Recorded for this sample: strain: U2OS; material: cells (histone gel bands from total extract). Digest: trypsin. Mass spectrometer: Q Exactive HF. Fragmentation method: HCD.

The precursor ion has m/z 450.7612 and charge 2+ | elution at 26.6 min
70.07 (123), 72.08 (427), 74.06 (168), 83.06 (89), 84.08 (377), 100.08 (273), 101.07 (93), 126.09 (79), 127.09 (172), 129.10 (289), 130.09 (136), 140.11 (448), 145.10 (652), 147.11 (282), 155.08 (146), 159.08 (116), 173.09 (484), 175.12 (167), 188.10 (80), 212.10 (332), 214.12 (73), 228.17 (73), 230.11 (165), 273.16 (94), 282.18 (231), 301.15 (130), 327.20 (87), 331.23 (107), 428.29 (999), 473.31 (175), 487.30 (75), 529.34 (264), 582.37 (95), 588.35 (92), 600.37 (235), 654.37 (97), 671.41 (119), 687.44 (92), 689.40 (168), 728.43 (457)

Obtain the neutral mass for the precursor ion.
899.508 Da. Working: subtract the proton mass 1.00728 from the m/z, then multiply by 2.

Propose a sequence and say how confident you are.
  ATGAATPK(prop)K, 0.90

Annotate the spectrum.
ion	m/z
Imm-P	70.07
Imm-T	74.06
Imm-K-NH3	84.08
y1-H2O	129.10
y1-NH3	130.09
a2	145.10
y1	147.11
b2-H2O	155.08
int(TG)	159.08
b2	173.09
b3-H2O	212.10
b3	230.11
a4	273.16
int(PK(prop))	282.18
b4	301.15
y6-H2O 2+	327.20
y2	331.23
y3	428.29
y4	529.34
y5-H2O	582.37
y5	600.37
y6	671.41
y7	728.43

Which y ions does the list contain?
y1, y2, y3, y4, y5, y6 and y7.